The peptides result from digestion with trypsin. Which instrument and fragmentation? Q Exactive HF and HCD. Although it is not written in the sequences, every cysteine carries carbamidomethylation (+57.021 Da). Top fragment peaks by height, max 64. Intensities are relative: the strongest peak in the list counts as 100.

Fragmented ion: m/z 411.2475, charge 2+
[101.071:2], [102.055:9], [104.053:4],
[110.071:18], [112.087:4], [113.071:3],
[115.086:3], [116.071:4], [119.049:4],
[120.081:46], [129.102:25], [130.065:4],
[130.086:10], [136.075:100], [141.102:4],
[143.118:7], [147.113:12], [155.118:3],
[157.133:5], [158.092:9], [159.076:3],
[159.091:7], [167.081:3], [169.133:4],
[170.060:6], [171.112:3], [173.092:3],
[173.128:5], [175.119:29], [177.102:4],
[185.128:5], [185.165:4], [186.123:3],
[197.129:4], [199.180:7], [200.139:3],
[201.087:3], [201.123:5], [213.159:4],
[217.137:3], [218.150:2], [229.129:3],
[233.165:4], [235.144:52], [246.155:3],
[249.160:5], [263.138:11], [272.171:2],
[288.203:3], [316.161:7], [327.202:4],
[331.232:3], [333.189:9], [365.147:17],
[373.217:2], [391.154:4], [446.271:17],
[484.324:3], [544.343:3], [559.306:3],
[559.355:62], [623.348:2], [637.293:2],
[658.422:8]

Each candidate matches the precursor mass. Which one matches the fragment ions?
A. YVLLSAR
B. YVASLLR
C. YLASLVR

Best fit: A
How many b and y ions match? 7 for A, 5 for B and 2 for C.

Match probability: 0.99
Fragment matches: 112.087 imm. R-NH3 | 136.075 imm. Y | 158.092 y1-NH3 | 159.076 int(SA) | 173.128 int(LS-CO) | 175.119 y1 | 185.165 int(VL-CO) | 201.123 int(LS) | 213.159 int(VL) | 229.129 y2-NH3 | 235.144 a2 | 246.155 y2 | 263.138 b2 | 316.161 y3-NH3 | 333.189 y3 | 446.271 y4 | 559.355 y5 | 658.422 y6